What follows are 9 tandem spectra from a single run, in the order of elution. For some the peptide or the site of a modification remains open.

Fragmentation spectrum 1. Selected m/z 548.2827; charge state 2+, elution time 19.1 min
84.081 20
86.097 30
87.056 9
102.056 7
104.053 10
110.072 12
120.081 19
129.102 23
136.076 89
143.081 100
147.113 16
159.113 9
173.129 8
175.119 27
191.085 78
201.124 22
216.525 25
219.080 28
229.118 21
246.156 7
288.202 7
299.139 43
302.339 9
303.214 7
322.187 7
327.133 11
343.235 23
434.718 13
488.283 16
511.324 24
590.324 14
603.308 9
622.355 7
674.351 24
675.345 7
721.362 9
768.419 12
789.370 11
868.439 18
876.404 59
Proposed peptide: YYEQPAPVK selected as M+1
Estimated probability: 70%
Close rivals: something else - 30%
Fragment matches: {"y(1)": 147.113, "y(3)": 343.235, "y(5)": 511.324, "y(7)": 768.419, "b(2)": 327.133, "y(1)-H2O": 129.102, "y(6)-NH3": 622.355, "a(2)": 299.139, "imm(K-NH3)": 84.081, "imm(E)": 102.056, "imm(Y)": 136.076}

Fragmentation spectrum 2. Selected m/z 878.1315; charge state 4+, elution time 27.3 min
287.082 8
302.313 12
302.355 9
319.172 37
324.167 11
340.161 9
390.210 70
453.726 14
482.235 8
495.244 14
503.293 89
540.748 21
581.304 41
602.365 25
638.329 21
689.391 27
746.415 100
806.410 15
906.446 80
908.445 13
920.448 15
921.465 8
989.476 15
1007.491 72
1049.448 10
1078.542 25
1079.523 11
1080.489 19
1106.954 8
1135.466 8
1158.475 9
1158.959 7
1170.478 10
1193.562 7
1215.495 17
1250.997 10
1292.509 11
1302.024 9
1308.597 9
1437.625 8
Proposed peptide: VHSTGVGPANC(cam)IDEC(cam)KENEDGC(cam)ATC(cam)GSVIAGSR selected as M+2
Estimated probability: 99%
Close rivals: -
Fragment matches: {"y(3)": 319.172, "y(4)": 390.210, "y(5)": 503.293, "y(6)": 602.365, "y(7)": 689.391, "y(8)": 746.415, "y(9)": 906.446, "y(9)(2+)": 453.726, "y(10)": 1007.491, "y(11)": 1078.542, "b(3)": 324.167, "b(5)": 482.235, "b(6)": 581.304, "b(7)": 638.329, "b(9)": 806.410, "b(10)": 920.448, "b(11)": 1080.489, "b(11)(2+)": 540.748, "b(12)": 1193.562, "b(13)": 1308.597, "b(14)": 1437.625, "b(19)(2+)": 1049.448, "b(20)(2+)": 1106.954, "b(21)(2+)": 1135.466, "b(22)(2+)": 1215.495, "b(23)(2+)": 1250.997, "y(10)-H2O": 989.476, "y(10)-H2O(2+)": 495.244, "b(24)-H2O(2+)": 1292.509, "internal GPAN": 340.161}

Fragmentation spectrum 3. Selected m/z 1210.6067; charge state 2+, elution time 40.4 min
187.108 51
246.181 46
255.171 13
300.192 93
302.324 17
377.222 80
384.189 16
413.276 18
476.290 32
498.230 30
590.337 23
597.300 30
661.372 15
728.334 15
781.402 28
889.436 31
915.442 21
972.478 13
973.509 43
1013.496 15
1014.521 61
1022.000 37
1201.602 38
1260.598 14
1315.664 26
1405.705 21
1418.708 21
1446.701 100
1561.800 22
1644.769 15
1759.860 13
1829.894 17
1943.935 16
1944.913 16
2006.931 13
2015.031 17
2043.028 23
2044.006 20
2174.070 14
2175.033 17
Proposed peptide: SVIINDTDRPGFMPTNANVMVK selected as M+1
Estimated probability: 99%
Close rivals: -
Fragment matches: {"y(2)": 246.181, "y(3)": 377.222, "y(4)": 476.290, "y(5)": 590.337, "y(6)": 661.372, "y(9)": 973.509, "y(13)": 1405.705, "y(14)": 1561.800, "y(14)(2+)": 781.402, "y(16)(2+)": 889.436, "y(18)": 2006.931, "b(2)": 187.108, "b(3)": 300.192, "b(4)": 413.276, "b(9)": 1014.521, "b(12)": 1315.664, "b(13)": 1446.701, "b(17)": 1829.894, "b(17)(2+)": 915.442, "b(18)": 1943.935, "b(18)(2+)": 972.478, "b(19)": 2043.028, "b(19)(2+)": 1022.000, "b(20)": 2174.070, "y(16)-H2O": 1759.860, "b(19)-NH3(2+)": 1013.496, "a(13)": 1418.708, "precursor-NH3(2+)": 1201.602, "internal PTNA": 384.189, "internal PTNAN": 498.230, "internal PTNANV": 597.300}

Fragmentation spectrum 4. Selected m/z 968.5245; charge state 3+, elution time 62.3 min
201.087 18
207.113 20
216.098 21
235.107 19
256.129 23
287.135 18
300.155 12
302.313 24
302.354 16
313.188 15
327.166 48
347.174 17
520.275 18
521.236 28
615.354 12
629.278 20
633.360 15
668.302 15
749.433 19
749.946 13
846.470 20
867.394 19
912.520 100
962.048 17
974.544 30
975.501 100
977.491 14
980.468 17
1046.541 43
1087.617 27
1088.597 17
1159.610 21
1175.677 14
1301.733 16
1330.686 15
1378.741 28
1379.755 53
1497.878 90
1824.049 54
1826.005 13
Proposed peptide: AYSQAFQALVPSAAPVTLLQSALNASKR selected as M+1
Estimated probability: 85%
Close rivals: something else - 15%
Fragment matches: {"y(8)": 846.470, "y(9)": 974.544, "y(10)": 1087.617, "y(12)": 1301.733, "y(14)": 1497.878, "y(14)(2+)": 749.433, "y(18)": 1824.049, "y(18)(2+)": 912.520, "y(19)(2+)": 962.048, "b(2)": 235.107, "b(5)": 521.236, "b(6)": 668.302, "b(8)": 867.394, "b(9)": 980.468, "a(2)": 207.113, "internal SQ": 216.098, "internal PSA": 256.129, "internal SQA": 287.135, "internal QAL": 313.188, "internal PSAA": 327.166}

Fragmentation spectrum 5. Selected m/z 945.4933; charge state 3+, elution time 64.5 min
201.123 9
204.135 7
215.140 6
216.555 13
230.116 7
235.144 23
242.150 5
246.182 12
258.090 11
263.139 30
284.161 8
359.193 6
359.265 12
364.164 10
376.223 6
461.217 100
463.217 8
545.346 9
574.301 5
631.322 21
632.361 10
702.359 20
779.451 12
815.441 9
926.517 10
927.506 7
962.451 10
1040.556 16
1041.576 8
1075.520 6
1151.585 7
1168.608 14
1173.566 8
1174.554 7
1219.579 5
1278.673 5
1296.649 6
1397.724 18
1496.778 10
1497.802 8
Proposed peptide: VYLTTEDGTISGVVTQQNFFSWLVK selected as M+2
Estimated probability: 99%
Close rivals: -
Fragment matches: {"y(2)": 246.182, "y(3)": 359.265, "y(4)": 545.346, "y(6)": 779.451, "y(7)": 926.517, "y(8)": 1040.556, "y(9)": 1168.608, "y(11)": 1397.724, "y(12)": 1496.778, "b(2)": 263.139, "b(3)": 376.223, "y(9)-NH3": 1151.585, "y(10)-H2O": 1278.673, "b(9)-H2O": 962.451, "b(10)-H2O": 1075.520, "b(12)-H2O": 1219.579, "a(2)": 235.144, "internal IS": 201.123, "internal LT": 215.140, "internal TQ": 230.116, "internal GTIS": 359.193}

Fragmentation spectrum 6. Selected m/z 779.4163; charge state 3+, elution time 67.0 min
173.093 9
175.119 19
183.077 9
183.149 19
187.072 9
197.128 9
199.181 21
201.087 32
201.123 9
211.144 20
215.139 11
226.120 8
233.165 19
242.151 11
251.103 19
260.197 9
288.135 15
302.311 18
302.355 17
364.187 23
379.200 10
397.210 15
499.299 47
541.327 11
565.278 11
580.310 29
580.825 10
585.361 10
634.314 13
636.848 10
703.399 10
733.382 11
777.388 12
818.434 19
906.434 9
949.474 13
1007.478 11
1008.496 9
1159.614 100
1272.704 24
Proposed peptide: EALTWVSYILPLMDESIAKR selected as M+1
Estimated probability: 90%
Close rivals: -
Fragment matches: {"y(1)": 175.119, "y(6)": 703.399, "y(7)": 818.434, "y(8)": 949.474, "y(10)": 1159.614, "y(10)(2+)": 580.310, "y(11)": 1272.704, "y(11)(2+)": 636.848, "b(2)": 201.087, "b(2)-H2O": 183.077, "b(4)-H2O": 397.210, "a(2)": 173.093, "internal LP-CO": 183.149, "internal LT-H2O": 197.128, "internal SI": 201.123, "internal LP": 211.144, "internal LT": 215.139, "internal SY": 251.103, "internal TW": 288.135, "internal SYI": 364.187}

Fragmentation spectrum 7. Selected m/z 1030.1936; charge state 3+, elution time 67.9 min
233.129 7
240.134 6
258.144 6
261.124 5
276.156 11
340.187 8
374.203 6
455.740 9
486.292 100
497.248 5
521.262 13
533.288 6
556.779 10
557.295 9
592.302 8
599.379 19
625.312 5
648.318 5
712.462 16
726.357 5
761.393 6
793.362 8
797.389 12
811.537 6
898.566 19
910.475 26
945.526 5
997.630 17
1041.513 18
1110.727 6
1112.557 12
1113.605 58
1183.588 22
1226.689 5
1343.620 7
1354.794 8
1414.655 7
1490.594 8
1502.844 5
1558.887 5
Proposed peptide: RPQDGATALMAAC(cam)ANGFDEIVSVLLPLEK selected as M+2
Estimated probability: 95%
Close rivals: RPQDGATALMAAC(cam)AN(deam)GFDEIVSVLLPLEK selected as M+1 - 5%
The 1 Da shift has two readings: isotope or deamidation.
Fragment matches (first sequence): {"y(2)": 276.156, "y(4)": 486.292, "y(5)": 599.379, "y(6)": 712.462, "y(7)": 811.537, "y(8)": 898.566, "y(9)": 997.630, "y(10)": 1110.727, "y(12)": 1354.794, "y(14)": 1558.887, "b(4)": 497.248, "b(6)": 625.312, "b(7)": 726.357, "b(8)": 797.389, "b(9)": 910.475, "b(9)(2+)": 455.740, "b(10)": 1041.513, "b(10)(2+)": 521.262, "b(11)": 1112.557, "b(11)(2+)": 556.779, "b(12)": 1183.588, "b(12)(2+)": 592.302, "b(13)": 1343.620, "b(14)": 1414.655, "b(16)(2+)": 793.362, "y(2)-H2O": 258.144, "internal PLE": 340.187}

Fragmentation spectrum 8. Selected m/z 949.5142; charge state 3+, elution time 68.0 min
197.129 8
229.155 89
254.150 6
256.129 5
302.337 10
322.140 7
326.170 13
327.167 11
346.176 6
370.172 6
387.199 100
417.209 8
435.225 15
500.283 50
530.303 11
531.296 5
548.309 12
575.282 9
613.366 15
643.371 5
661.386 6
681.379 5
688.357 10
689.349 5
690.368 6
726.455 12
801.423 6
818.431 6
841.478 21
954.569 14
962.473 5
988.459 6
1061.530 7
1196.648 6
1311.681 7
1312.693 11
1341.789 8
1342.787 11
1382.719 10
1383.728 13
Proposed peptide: LSYALLSAFGPVEIADNQIDLLLPDR selected as M+3
Estimated probability: 90%
Close rivals: -
Fragment matches: {"y(3)": 387.199, "y(4)": 500.283, "y(5)": 613.366, "y(6)": 726.455, "y(7)": 841.478, "y(8)": 954.569, "y(10)": 1196.648, "y(11)": 1311.681, "y(12)": 1382.719, "b(4)": 435.225, "b(5)": 548.309, "b(6)": 661.386, "y(3)-NH3": 370.172, "b(3)-H2O": 346.176, "b(4)-H2O": 417.209, "b(5)-H2O": 530.303, "b(6)-H2O": 643.371, "internal PV": 197.129, "internal GPV": 254.150, "internal SYA": 322.140, "internal PVE": 326.170, "y(11) iso1": 1312.693, "y(12) iso1": 1383.728}

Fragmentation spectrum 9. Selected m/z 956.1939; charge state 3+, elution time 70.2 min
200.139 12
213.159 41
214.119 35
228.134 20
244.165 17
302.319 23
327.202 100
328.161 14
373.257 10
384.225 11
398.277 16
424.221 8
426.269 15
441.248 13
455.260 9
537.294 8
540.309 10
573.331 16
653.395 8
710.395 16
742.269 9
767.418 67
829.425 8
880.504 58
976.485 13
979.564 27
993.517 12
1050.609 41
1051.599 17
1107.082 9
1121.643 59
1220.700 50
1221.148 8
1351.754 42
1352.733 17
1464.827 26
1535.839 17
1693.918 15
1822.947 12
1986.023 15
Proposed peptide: LVNVGGINIYEGTALMVAAVLGHAEVVR selected as M+1
Estimated probability: 98%
Close rivals: -
Fragment matches: {"y(3)": 373.257, "y(5)": 573.331, "y(6)": 710.395, "y(7)": 767.418, "y(8)": 880.504, "y(9)": 979.564, "y(10)": 1050.609, "y(11)": 1121.643, "y(12)": 1220.700, "y(13)": 1351.754, "y(14)": 1464.827, "y(17)": 1693.918, "y(19)": 1986.023, "y(19)(2+)": 993.517, "y(21)(2+)": 1107.082, "b(2)": 213.159, "b(3)": 327.202, "b(4)": 426.269, "b(6)": 540.309, "b(7)": 653.395, "a(4)": 398.277, "internal IN-CO": 200.139, "internal VN": 214.119, "internal IN": 228.134, "internal NVGG": 328.161}

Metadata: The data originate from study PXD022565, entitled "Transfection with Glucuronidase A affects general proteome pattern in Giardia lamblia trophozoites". Sample: Giardia duodenalis assemblage B. The study tests how stable transfection with a plasmid expressing a foreign gene (E. coli glucuronidase A, GusA, with a puromycin resistance marker) changes the whole proteome of Giardia lamblia WBC6 trophozoites. Untransfected and GusA-transfected trophozoites were compared by label-free shotgun proteomics with three biological replicates each and three repeat injections. Sample details: strain: WBC6; material: trophozoites; genotype: wild type (untransfected); medium: modified TYI-S-33. Protein digestion was performed with trypsin. Which instrument and fragmentation? Q Exactive HF and HCD.